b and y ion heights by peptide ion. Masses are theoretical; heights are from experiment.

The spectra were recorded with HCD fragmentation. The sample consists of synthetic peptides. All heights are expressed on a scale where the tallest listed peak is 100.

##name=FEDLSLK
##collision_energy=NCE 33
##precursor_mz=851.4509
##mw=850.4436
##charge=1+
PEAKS
[147.113,24] (y1)
[260.197,22] (y2)
[277.118,27] (b2)
[347.229,60] (y3)
[392.145,100] (b3)
[460.313,34] (y4)
[505.229,13] (b4)
[575.340,25] (y5)
[592.261,25] (b5)
[704.383,6] (y6)
[705.345,5] (b6)

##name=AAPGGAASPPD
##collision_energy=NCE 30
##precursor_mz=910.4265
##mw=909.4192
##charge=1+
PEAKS
[231.098,14] (y2)
[328.150,100] (y3)
[354.177,16] (b5)
[415.182,9] (y4)
[425.214,6] (b6)
[496.251,5] (b7)
[583.283,12] (b8)
[680.336,2] (b9)
[768.352,15] (y9)

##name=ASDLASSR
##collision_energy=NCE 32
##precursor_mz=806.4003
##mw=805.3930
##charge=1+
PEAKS
[175.119,20] (y1)
[262.151,4] (y2)
[274.103,19] (b3)
[349.183,3] (y3)
[387.187,17] (b4)
[420.220,6] (y4)
[458.225,10] (b5)
[533.304,100] (y5)
[545.257,3] (b6)
[648.331,6] (y6)

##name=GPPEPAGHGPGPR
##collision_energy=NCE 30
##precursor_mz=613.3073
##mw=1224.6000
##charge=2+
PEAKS
[155.081,39] (b2)
[175.119,1] (y1)
[252.134,18] (b3)
[374.696,1] (y8^2+)
[381.177,22] (b4)
[423.222,19] (y9^2+)
[426.246,5] (y4)
[483.267,8] (y5)
[536.270,13] (y11^2+)
[584.797,21] (y12^2+)
[620.326,5] (y6)
[677.348,5] (y7)
[743.347,2] (b8)
[748.385,2] (y8)
[800.369,2] (b9)
[845.438,100] (y9)
[974.480,12] (y10)
[1071.533,95] (y11)